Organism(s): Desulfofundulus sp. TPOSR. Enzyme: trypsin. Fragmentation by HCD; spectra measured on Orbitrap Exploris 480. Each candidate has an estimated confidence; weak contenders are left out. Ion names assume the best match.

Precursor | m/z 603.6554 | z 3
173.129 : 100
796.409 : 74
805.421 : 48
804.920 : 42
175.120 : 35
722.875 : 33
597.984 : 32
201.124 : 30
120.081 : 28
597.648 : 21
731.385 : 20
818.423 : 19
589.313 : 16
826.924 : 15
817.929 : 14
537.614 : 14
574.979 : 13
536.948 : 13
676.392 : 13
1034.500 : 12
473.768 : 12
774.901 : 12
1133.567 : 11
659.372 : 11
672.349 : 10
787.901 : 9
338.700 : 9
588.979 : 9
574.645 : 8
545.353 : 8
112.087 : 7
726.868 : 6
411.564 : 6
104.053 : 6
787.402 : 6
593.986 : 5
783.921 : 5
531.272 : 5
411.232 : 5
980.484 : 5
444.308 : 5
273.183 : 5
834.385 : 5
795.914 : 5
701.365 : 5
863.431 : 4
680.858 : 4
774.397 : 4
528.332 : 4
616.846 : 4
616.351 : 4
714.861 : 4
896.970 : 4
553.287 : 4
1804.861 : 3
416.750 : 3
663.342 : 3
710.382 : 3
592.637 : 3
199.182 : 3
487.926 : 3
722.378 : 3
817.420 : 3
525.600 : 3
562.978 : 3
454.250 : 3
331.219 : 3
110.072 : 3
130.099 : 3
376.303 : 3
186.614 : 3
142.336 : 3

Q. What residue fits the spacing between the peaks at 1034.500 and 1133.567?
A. The step is 99.067; valine (V) has residue mass 99.068 and matches it.

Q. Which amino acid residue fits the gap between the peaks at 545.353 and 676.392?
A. Between the peaks lies a gap of 131.039, matching methionine (M), for which the residue mass is 131.040.

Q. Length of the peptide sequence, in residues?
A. Length: 15 residues.

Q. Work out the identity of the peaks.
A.
| m/z | ion |
|---|---|
| 104.053 | immonium M |
| 112.087 | immonium R-17 |
| 120.081 | immonium F |
| 173.129 | a2 |
| 175.120 | y1 |
| 201.124 | b2 |
| 273.183 | y4(2+) |
| 331.219 | y2 |
| 338.700 | y5(2+) |
| 416.750 | y7(2+) |
| 444.308 | y3 |
| 473.768 | y8(2+) |
| 487.926 | y12(3+) |
| 528.332 | y4-17 |
| 536.948 | y13(3+) |
| 545.353 | y4 |
| 574.645 | y14(3+) |
| 574.979 | y14(3+) M+1 |
| 597.648 | p-18(3+) |
| 597.984 | p-17(3+) |
| 659.372 | y5-17 |
| 672.349 | y11-17(2+) |
| 676.392 | y5 |
| 680.858 | y11(2+) |
| 722.378 | y12-18(2+) |
| 722.875 | y12-17(2+) |
| 731.385 | y12(2+) |
| 795.914 | y13-18(2+) |
| 796.409 | y13-17(2+) |
| 804.920 | y13(2+) |
| 805.421 | y13(2+) M+1 |
| 817.929 | b14(2+) |
| 863.431 | b7 |
| 1034.500 | b9 |
| 1133.567 | b10 |

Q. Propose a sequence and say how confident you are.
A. SLFTERENGVMTLRR, probability 99%